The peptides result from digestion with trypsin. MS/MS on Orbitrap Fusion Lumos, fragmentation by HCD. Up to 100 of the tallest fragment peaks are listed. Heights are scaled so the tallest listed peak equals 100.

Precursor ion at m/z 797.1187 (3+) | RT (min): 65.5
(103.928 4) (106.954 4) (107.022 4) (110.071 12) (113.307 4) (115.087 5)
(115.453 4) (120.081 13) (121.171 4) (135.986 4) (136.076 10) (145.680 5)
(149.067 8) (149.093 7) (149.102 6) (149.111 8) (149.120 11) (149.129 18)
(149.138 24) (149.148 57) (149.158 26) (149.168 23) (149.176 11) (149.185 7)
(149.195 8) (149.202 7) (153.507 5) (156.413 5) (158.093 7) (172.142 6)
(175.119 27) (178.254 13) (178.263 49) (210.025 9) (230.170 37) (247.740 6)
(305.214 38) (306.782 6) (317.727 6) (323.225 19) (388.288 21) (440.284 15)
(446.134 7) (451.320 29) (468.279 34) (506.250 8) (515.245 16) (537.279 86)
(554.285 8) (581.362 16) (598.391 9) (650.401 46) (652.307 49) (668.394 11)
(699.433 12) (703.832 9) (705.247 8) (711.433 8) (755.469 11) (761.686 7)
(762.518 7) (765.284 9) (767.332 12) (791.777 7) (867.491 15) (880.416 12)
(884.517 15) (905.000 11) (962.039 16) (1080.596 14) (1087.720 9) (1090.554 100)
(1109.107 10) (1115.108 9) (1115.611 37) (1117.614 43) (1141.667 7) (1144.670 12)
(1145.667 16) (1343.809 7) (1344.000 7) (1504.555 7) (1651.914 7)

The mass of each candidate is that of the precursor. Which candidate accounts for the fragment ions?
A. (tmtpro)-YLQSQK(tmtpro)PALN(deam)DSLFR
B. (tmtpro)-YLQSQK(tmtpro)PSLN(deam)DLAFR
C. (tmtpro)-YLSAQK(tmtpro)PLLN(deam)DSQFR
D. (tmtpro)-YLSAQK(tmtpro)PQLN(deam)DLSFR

The peptide is (tmtpro)-YLSAQK(tmtpro)PLLN(deam)DSQFR (C). In terms of matched b and y ions, the counts are 4 for A, 4 for B, 13 for C and 8 for D.

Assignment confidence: very high
Fragment assignments:
imm F: 120.081
imm Y: 136.076
y1-17: 158.093
y1: 175.119
intact tag: 305.214
a1: 440.284
b1: 468.279
y4: 537.279
int PLLN(deam)D: 554.285
b2: 581.362
b6^2: 650.401
y5: 652.307
b3: 668.394
b8^2: 755.469
y6: 767.332
b5: 867.491
y7: 880.416
y13^2: 905.000
b12-17^2: 962.039
y9: 1090.554